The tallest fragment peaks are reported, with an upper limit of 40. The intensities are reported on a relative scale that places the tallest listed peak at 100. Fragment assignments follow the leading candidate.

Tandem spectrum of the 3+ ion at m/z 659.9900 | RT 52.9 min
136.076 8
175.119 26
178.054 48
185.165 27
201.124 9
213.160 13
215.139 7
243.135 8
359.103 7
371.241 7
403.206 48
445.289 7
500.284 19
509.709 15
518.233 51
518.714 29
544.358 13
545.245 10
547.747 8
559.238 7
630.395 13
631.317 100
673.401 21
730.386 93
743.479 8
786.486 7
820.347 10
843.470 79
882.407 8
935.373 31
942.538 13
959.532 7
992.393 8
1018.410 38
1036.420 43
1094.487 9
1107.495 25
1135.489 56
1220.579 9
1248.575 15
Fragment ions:
m/z 175.119: y1
m/z 403.206: y3
m/z 518.233: y4
m/z 631.317: y5
m/z 730.386: y6
m/z 843.470: y7
m/z 942.538: y8
m/z 371.241: b3
m/z 500.284: b4
m/z 820.347: b6
m/z 935.373: b7
m/z 1036.420: b8
m/z 518.714: b8++
m/z 1135.489: b9
m/z 1248.575: b10
m/z 1018.410: b8-H2O
m/z 509.709: b8-H2O++
m/z 559.238: b9-H2O++
m/z 1107.495: a9
m/z 1220.579: a10
m/z 185.165: internal VI-CO
m/z 201.124: internal TV
m/z 213.160: internal VI
m/z 215.139: internal LT
Matches:
#1 RLTEC[+57.0215]C[+57.0215]DTVIVIDNNR, very strong, 99%
Molecular formula: C79H136N26O29S2
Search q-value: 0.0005
Measured neutral mass: 1976.948 Da
Order not shown by the fragments: R1-T3

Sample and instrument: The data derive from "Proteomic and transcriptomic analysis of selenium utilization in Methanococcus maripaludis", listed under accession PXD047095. Derived from Methanococcus maripaludis. Experimental condition: strain: JJ (DSM 2067); genome: CP026606; material: cells; medium: McSe medium. Proteins were digested with trypsin. Spectra were acquired by HCD fragmentation; the instrument was Q Exactive.